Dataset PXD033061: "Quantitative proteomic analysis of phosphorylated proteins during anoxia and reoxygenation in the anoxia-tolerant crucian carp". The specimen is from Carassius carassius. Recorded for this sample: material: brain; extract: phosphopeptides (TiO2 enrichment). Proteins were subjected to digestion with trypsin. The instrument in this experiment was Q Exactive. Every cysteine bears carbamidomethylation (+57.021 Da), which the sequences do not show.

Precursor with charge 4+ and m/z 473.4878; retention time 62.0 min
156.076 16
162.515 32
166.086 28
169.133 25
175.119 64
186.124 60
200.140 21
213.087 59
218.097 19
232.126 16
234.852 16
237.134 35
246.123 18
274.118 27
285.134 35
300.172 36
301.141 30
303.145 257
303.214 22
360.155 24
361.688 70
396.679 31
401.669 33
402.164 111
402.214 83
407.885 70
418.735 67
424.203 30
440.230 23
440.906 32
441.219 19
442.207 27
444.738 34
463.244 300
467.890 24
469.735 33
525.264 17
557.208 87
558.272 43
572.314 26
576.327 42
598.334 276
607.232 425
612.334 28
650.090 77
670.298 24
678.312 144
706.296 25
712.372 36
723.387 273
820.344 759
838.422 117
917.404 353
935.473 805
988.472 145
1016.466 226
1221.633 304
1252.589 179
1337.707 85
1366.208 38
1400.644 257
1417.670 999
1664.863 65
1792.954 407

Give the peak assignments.
y7	935.473
y10	1221.633
y3	463.244
y5	723.387
y6	838.422
b5	557.208
b4-H3PO4	402.214
y10+++	407.885
y15-H3PO4	1664.863
y1	175.119
b2	186.124
y4	576.327
b6-H3PO4	572.314
int. PDF	360.155
b6	670.298
y2	303.214
y3++	232.126

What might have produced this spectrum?
KGS[+79.9663]FGLSAKPDFLCKR
How sure: 0.99